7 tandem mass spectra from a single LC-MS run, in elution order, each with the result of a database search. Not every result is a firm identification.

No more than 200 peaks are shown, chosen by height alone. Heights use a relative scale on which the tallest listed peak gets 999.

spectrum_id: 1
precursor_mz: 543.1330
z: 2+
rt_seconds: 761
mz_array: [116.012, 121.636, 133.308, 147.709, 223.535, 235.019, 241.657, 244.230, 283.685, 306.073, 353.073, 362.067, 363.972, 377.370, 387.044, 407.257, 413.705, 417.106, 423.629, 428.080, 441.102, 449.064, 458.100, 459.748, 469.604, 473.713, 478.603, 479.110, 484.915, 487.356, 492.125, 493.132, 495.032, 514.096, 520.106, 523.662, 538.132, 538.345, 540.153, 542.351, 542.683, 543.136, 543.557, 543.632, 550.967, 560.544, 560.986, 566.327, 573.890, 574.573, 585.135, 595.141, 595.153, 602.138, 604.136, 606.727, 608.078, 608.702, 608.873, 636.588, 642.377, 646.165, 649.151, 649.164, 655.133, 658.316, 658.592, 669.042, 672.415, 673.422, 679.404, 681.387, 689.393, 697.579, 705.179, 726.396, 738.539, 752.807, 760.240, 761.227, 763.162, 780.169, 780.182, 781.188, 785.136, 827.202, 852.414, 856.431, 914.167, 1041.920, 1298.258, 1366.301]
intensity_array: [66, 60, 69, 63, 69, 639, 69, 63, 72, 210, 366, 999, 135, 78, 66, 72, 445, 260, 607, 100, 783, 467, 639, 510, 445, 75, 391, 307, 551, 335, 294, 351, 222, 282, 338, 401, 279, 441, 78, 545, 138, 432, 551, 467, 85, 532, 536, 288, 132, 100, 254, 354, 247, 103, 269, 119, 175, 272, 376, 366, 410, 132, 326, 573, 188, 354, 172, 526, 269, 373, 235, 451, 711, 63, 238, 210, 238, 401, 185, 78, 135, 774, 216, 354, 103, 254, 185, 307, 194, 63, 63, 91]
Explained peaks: no ion series assigned
First choice: no reliable match
Neutral mass: 1084.251 Da

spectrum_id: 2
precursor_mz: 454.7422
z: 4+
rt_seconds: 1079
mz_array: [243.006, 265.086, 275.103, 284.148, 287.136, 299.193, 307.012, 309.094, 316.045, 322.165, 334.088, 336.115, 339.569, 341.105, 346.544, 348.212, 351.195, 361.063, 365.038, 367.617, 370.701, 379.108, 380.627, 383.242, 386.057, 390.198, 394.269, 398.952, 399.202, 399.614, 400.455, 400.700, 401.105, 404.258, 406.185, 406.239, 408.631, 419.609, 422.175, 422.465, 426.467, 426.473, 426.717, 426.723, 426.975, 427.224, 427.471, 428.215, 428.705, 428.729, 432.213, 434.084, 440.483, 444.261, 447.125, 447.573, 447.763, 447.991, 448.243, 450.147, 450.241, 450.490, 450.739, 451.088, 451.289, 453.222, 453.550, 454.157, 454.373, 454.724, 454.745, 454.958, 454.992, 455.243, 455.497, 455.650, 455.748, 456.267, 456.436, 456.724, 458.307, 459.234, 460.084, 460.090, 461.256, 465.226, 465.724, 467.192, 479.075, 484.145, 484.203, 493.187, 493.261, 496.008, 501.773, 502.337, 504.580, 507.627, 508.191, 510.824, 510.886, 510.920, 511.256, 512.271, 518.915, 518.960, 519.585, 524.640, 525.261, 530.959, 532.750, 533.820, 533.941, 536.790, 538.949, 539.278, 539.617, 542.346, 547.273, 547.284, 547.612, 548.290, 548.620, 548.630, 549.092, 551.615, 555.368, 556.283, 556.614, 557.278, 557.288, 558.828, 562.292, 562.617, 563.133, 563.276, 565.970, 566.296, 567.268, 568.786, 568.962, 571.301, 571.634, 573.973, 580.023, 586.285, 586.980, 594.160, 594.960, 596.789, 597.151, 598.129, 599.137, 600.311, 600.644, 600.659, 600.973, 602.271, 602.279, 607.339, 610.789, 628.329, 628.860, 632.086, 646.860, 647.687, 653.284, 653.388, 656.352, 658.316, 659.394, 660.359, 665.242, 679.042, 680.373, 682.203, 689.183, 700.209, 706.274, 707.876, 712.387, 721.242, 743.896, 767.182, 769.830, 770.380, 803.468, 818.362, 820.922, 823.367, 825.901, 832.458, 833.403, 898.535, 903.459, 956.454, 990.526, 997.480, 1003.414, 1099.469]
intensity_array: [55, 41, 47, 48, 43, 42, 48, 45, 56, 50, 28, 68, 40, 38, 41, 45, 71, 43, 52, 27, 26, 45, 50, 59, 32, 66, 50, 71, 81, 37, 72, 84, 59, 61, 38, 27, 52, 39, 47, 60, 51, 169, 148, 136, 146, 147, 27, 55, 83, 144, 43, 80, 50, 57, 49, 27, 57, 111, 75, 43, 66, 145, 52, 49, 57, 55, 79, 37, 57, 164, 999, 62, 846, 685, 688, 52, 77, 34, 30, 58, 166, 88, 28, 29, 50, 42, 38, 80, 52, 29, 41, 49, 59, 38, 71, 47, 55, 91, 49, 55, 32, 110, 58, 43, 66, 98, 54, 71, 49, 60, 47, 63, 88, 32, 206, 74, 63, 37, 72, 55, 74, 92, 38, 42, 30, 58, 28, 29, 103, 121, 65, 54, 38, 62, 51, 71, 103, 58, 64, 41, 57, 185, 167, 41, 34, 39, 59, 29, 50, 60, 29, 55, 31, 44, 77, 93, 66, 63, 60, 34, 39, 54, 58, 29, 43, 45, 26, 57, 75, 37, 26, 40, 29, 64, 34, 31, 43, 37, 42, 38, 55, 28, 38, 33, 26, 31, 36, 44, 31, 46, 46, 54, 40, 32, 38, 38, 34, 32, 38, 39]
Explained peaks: no ion series assigned
First choice: unassigned
Neutral mass: 1814.940 Da

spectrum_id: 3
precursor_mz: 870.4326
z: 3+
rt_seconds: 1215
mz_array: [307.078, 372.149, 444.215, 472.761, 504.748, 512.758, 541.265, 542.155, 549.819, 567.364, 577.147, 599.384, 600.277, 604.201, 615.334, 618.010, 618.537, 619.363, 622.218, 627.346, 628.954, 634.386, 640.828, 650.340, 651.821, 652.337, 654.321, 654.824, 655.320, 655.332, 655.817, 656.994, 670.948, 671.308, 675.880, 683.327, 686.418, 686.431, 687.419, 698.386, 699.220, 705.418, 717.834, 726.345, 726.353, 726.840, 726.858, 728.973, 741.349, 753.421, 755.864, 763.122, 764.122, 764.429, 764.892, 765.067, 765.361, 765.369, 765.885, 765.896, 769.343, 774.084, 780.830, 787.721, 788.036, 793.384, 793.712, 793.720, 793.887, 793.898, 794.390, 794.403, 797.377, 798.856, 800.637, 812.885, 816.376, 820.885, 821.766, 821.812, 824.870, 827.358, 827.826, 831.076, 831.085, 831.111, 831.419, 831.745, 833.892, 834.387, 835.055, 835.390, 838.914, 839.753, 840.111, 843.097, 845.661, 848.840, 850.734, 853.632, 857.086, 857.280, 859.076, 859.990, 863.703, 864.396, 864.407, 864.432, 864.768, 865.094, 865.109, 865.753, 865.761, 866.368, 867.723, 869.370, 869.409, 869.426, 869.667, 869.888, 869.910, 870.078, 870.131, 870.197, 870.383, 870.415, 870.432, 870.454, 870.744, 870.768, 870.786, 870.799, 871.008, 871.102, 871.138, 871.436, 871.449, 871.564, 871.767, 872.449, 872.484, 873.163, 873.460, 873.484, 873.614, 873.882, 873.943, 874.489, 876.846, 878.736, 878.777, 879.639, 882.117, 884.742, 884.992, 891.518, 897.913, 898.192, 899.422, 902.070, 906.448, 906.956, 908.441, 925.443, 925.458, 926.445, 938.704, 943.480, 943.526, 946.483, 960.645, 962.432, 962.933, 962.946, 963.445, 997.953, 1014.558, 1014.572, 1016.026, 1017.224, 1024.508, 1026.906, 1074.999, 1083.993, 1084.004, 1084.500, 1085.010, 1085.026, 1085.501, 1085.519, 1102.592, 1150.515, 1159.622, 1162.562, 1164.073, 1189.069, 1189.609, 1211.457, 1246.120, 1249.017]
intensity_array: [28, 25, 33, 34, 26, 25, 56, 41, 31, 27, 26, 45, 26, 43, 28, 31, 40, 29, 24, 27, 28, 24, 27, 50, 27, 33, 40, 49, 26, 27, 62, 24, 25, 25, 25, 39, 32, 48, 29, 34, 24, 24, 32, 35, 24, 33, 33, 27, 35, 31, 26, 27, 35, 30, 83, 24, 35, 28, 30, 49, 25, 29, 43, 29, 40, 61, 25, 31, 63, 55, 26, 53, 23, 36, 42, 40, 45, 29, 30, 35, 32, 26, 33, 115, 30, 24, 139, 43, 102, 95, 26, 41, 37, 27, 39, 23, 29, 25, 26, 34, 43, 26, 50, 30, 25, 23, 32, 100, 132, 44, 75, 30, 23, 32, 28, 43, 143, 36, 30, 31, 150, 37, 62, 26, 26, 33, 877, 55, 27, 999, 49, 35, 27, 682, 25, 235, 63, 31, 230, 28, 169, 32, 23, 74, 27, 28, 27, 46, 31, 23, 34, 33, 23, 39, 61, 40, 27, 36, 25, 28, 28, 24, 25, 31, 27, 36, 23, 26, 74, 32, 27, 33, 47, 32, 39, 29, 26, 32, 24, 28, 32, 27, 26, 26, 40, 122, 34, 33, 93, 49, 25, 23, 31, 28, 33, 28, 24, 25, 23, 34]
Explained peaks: no ion series assigned
First choice: not identified
Neutral mass: 2608.276 Da

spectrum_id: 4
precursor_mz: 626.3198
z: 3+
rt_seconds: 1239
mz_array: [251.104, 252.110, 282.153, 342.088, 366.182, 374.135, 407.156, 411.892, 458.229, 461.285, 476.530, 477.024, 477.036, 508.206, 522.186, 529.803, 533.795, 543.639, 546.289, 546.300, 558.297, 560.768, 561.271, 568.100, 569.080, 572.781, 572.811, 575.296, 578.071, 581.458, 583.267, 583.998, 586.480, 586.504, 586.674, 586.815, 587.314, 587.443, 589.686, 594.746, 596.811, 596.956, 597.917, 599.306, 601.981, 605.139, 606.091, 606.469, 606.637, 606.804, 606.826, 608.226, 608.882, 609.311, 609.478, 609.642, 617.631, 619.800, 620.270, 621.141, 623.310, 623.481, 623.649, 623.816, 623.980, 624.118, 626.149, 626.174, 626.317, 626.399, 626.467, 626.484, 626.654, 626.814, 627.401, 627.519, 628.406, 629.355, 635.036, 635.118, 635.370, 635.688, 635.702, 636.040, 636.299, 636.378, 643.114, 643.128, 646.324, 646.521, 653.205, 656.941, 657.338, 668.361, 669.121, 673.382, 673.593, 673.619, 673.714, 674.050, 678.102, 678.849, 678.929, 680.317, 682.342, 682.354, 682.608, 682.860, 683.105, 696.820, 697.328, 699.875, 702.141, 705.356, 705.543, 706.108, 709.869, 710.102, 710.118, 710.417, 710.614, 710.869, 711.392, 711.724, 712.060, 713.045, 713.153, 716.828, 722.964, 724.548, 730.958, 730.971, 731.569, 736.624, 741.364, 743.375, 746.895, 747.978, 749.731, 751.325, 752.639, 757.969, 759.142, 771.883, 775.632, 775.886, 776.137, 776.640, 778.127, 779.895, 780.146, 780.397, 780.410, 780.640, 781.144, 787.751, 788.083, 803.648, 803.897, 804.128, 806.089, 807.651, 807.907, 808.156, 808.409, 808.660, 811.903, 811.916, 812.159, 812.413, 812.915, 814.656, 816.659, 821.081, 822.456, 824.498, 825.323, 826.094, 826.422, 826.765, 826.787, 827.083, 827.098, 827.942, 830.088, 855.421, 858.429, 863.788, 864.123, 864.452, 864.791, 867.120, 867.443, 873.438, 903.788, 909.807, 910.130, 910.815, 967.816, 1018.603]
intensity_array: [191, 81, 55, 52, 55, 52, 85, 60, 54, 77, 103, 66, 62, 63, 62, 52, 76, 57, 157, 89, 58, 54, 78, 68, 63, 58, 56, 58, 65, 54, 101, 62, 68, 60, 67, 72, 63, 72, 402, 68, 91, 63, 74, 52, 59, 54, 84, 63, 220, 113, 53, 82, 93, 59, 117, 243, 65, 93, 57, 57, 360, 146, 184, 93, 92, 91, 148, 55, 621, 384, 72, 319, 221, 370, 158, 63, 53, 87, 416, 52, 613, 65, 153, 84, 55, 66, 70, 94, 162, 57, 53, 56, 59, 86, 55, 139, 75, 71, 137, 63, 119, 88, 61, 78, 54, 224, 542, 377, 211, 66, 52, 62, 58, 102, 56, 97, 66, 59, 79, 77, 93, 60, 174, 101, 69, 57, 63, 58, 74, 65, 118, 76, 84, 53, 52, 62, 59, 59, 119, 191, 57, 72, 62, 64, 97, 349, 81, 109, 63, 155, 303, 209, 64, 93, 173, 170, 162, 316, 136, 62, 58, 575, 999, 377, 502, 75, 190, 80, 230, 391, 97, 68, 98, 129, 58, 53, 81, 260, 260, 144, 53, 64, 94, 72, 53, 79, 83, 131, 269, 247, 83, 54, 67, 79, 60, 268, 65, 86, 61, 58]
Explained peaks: no ion series assigned
First choice: none found
Neutral mass: 1875.938 Da

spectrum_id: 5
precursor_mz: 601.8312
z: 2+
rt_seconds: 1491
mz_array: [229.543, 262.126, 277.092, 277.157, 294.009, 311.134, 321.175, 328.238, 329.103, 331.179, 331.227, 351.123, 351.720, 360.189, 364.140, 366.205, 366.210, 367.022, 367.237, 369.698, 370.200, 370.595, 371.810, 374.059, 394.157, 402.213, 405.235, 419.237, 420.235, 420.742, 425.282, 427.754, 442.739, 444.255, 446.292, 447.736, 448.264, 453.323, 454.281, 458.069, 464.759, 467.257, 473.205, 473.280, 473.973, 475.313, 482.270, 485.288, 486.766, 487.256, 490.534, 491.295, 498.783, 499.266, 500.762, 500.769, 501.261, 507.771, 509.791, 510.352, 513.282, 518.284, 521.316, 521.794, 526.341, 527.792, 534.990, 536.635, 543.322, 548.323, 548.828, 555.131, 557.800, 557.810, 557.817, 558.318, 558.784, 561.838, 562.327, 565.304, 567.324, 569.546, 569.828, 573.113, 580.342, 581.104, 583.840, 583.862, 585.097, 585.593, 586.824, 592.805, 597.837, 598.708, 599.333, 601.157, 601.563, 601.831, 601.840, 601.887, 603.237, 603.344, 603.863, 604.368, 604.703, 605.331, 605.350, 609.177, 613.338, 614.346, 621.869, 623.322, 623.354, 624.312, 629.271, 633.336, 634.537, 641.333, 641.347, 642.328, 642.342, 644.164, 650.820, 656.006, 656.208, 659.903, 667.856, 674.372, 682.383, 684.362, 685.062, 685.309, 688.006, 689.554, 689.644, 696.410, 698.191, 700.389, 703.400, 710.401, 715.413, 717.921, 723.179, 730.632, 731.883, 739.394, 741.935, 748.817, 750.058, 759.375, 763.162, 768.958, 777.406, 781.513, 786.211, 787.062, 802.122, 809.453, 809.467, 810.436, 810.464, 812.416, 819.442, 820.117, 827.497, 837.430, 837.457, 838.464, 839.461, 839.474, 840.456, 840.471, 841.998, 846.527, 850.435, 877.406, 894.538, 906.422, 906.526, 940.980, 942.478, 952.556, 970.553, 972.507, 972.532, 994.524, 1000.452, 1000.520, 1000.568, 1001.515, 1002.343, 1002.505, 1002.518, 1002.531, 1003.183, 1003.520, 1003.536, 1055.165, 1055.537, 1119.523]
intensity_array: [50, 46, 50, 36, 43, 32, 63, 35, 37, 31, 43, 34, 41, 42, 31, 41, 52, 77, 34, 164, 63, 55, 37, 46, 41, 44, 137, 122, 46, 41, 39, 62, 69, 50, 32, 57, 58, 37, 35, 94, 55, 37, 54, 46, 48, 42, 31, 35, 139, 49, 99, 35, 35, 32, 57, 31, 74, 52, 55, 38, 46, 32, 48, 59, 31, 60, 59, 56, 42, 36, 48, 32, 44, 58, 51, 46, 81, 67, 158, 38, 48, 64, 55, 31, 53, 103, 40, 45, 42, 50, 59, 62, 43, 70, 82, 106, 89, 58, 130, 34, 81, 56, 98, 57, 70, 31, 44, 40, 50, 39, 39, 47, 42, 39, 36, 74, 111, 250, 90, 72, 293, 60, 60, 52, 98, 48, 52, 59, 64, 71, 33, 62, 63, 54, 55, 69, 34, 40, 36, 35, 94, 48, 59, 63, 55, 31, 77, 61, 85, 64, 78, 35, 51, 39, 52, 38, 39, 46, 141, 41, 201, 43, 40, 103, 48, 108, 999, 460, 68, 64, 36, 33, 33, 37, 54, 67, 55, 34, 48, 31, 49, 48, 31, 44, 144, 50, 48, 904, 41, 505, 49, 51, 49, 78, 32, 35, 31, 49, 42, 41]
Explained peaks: 321.175: b7^2, 360.189: int PVY, 366.205: y3, 369.698: b8^2, 370.200: b8^2 isotope, 419.237: b9^2, 500.762: b10^2, 513.282: b5, 562.327: y5, 601.831: parent^2, 613.338: a7, 614.346: a7 isotope, 623.322: b7-18, 624.312: b7-17, 641.333: b7, 809.467: a9, 819.442: b9-18, 837.457: b9, 838.464: b9 isotope, 839.461: b9 2nd isotope, 839.474: b9 2nd isotope, 840.471: b9 3rd isotope, 972.532: a10, 1000.520: b10, 1001.515: b10 isotope, 1002.518: b10 2nd isotope, 1003.520: b10 3rd isotope
First choice: ERVGAGAPVYLA
Probability: 65%
Neutral mass: 1201.648 Da

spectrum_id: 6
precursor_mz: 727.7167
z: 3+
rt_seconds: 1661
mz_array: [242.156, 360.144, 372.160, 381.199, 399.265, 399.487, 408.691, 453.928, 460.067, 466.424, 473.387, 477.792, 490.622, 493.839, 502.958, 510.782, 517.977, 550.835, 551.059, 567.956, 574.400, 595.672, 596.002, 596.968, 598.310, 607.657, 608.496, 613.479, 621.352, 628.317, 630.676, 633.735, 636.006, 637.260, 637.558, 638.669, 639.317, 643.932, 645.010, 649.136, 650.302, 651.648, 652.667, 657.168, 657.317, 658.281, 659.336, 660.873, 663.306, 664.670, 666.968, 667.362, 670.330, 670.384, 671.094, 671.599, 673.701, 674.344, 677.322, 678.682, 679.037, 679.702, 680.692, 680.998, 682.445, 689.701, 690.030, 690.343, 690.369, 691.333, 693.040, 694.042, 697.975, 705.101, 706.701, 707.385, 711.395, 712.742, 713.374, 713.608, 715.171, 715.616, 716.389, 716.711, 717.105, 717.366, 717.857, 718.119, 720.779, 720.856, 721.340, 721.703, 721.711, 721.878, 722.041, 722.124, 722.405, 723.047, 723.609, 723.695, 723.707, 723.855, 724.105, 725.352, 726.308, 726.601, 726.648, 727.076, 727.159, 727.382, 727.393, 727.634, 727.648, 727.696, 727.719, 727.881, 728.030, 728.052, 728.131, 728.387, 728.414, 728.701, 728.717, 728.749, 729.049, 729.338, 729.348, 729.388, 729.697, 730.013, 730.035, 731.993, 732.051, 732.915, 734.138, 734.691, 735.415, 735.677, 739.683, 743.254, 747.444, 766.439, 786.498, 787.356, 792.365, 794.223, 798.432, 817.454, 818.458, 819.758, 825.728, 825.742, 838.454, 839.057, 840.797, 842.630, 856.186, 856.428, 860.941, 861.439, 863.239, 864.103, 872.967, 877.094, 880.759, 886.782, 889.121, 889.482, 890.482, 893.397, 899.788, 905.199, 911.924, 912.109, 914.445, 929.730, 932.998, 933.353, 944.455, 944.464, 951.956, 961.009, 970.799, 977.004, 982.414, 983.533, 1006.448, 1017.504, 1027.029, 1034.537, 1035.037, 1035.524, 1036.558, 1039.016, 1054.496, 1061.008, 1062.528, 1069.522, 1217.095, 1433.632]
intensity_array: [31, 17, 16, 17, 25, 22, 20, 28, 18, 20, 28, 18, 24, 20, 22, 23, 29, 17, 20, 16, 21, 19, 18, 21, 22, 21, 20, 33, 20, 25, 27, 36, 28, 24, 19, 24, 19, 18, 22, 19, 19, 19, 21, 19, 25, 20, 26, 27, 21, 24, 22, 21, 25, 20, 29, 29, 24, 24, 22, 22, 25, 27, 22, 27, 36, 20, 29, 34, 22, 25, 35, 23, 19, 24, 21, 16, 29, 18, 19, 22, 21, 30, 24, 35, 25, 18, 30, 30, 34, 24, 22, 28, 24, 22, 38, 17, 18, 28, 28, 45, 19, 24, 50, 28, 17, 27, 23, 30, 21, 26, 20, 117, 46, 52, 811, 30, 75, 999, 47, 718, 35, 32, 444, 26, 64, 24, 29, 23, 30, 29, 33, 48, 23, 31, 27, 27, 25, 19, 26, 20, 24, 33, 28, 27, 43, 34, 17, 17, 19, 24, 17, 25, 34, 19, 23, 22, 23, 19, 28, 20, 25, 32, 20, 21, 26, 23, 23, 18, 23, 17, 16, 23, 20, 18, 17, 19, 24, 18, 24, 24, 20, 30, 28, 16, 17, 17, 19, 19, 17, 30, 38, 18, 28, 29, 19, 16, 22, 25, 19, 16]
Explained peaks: no ion series assigned
First choice: unknown
Neutral mass: 2180.128 Da

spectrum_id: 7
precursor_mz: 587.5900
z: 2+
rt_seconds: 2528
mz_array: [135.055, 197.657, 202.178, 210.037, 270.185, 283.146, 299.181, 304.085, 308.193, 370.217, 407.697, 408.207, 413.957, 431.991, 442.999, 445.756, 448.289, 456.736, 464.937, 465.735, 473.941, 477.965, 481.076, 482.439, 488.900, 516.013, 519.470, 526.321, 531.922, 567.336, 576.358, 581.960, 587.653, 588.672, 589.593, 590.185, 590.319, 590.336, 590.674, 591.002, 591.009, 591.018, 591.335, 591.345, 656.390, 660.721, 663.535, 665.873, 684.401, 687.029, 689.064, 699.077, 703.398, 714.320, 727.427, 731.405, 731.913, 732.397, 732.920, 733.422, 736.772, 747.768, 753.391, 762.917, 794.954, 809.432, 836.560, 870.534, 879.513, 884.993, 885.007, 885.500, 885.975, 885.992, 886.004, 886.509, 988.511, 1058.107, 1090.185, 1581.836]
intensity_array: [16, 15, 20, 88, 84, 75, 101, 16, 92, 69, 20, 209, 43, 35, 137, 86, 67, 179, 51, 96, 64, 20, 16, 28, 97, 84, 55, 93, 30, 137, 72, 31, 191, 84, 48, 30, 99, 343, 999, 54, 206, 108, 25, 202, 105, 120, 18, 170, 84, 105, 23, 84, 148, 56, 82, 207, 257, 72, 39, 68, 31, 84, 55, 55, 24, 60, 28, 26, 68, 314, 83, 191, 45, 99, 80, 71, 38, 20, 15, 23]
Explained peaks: no ion series assigned
First choice: no reliable match
Neutral mass: 1173.165 Da

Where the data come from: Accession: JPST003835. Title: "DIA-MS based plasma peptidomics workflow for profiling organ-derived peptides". The sample derives from Mus musculus. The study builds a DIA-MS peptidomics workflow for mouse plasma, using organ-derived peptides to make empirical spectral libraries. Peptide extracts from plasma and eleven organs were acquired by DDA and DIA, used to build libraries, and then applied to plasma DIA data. Conditions of this sample: material: liver; extract: endogenous peptide extract. No protease was used to prepare these peptides. Spectra were acquired on timsTOF HT.